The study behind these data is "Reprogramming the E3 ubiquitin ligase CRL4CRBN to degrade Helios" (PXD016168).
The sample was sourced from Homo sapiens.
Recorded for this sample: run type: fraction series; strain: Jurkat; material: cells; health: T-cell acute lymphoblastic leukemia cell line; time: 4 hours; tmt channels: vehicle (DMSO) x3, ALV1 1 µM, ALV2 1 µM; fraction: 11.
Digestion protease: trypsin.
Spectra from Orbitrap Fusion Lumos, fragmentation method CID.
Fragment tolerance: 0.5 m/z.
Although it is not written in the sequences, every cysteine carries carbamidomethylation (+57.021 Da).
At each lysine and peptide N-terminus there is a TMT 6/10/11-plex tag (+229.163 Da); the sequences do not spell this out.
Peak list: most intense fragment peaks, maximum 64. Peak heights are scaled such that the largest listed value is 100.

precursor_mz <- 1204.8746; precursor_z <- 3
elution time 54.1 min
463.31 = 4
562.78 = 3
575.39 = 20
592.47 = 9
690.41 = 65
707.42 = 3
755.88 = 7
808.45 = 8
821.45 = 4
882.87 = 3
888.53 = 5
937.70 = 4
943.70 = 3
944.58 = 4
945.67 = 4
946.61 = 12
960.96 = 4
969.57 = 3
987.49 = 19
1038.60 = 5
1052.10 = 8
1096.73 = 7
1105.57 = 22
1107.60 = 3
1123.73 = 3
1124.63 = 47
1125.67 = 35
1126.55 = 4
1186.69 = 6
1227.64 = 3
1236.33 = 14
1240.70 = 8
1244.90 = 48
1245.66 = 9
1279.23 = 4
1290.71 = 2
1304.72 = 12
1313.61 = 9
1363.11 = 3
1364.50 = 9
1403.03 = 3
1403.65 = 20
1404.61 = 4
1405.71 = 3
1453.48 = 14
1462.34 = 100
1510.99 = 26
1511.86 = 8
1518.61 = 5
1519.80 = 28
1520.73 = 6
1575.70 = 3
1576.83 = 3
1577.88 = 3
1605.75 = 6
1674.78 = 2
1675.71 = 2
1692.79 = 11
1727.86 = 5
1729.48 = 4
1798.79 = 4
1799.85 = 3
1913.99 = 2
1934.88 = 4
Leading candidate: VMDDPTVHPCEPANQSSDYDSTETDESK, very strong, 99%
Modified residues: only the fixed ones | Molecular formula: C143[13C]8H232N36[15N]2O60S2 | Theoretical neutral mass: 3611.5921 Da | Precursor mass error: +2.7 ppm | Explained intensity: 69% | Bonds covered: 18 of 27 | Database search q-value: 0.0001 | Protein: Diacylglycerol kinase eta (DGKH, Q86XP1) | Taxon: Homo sapiens | Measured neutral mass: 3611.602 Da
Annotated peaks: y2+ at 463.31, b3+ at 575.39, y3+ at 592.47, b4+ at 690.41, y4+ at 707.42, b11++ at 755.88, y5+ at 808.45, b6+ at 888.53, b15++ at 960.96, b7-H2O+ at 969.57, b7+ at 987.49, y7+ at 1038.60, b18++ at 1105.57, b8+ at 1124.63, y20-H2O++ or b20-NH3++ at 1236.33, y9+ at 1240.70, b20++ at 1244.90, b21-H2O++ at 1279.23, y21-H2O++ at 1304.72, y21++ at 1313.61, y22++ at 1363.11, y24-H2O++ or b24++ at 1453.48, y24++ at 1462.34, y11+ at 1518.61, y25++ at 1519.80, b26++ at 1575.70, y12+ at 1605.75, y13-H2O+ at 1674.78, y13-H2O+ 13C at 1675.71, y13+ at 1692.79, y15+ at 1934.88